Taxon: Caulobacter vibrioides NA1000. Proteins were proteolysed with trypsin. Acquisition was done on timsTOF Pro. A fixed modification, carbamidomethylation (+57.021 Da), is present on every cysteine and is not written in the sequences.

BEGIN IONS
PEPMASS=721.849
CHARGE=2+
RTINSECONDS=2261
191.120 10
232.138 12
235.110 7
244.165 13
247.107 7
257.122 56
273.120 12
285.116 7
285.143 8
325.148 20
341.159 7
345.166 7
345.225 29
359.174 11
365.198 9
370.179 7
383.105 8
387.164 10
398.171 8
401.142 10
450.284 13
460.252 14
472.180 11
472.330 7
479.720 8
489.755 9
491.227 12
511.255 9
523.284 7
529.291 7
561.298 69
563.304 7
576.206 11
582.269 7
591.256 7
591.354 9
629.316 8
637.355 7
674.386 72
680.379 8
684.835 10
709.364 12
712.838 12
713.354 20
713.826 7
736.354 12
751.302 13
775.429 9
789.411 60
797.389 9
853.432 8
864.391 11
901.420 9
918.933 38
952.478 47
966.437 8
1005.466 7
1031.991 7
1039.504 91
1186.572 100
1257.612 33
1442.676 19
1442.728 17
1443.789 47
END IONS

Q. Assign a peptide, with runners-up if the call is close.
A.
1. GQAFSYDLTDIGR (99%)

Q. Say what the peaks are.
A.
232.14 → y2
235.11 → internal FS
257.12 → b3
345.23 → y3
387.16 → b4-NH3
398.17 → internal FSY
460.25 → y4
491.23 → b5
511.26 → y9-H2O++
561.30 → y5
629.32 → y11++
674.39 → y6
684.84 → y12-NH3++
712.84 → precursor-H2O++
751.30 → b7-H2O
789.41 → y7
864.39 → b8-H2O
952.48 → y8
966.44 → b9-NH3
1039.50 → y9
1186.57 → y10
1257.61 → y11

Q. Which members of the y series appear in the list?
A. y2, y3, y4, y5, y6, y7, y8, y9, y10 and y11.

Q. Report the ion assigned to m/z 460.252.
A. The annotation at m/z 460.252 is y4, which stands for the last 4 residues (DIGR), charge 1+.